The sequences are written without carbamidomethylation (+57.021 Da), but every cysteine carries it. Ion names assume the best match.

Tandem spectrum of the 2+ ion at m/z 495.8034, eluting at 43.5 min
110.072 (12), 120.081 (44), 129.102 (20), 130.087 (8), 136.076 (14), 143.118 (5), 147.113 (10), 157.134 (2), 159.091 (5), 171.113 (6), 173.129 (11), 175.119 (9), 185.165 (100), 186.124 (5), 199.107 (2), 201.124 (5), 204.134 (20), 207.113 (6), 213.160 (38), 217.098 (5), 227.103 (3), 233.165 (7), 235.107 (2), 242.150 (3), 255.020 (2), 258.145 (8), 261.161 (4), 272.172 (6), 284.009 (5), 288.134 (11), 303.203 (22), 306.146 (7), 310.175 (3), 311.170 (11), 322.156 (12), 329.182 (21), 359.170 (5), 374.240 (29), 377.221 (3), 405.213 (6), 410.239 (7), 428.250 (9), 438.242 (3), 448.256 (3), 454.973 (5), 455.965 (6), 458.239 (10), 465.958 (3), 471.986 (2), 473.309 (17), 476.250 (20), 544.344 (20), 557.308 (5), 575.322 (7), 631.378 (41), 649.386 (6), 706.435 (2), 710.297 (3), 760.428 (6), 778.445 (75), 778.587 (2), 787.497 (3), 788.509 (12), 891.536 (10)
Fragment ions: [(147.113, "y1 +K"), (204.134, "y2 +G"), (303.203, "y3 +V"), (374.240, "y4 +A"), (473.309, "y5 +V"), (544.344, "y6 +A"), (631.378, "y7 +S"), (778.445, "y8 +F"), (891.536, "y9 +L"), (213.160, "b2 +VL"), (129.102, "y1-H2O"), (130.087, "y1-NH3"), (186.124, "y2-H2O"), (185.165, "a2"), (143.118, "int AV-CO"), (171.113, "int AV"), (207.113, "int FS-CO"), (217.098, "int FS-H2O"), (233.165, "int LF-CO"), (235.107, "int FS"), (242.150, "int AVA"), (258.145, "int SAV"), (261.161, "int LF"), (288.134, "int FSA-H2O"), (306.146, "int FSA"), (329.182, "int SAVA"), (405.213, "int FSAV"), (120.081, "immonium F")]
Interpretation: VLFSAVAVGK
ID confidence: almost certain, 99%
Competing matches: none
Mods: none; Theoretical neutral mass: 989.5910 Da; Mass error: +1.3 ppm; Intensity explained: 71%; Bonds covered: 9 of 9; Measured neutral mass: 989.592 Da

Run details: The sample is from Homo sapiens. Peptides were fragmented with HCD.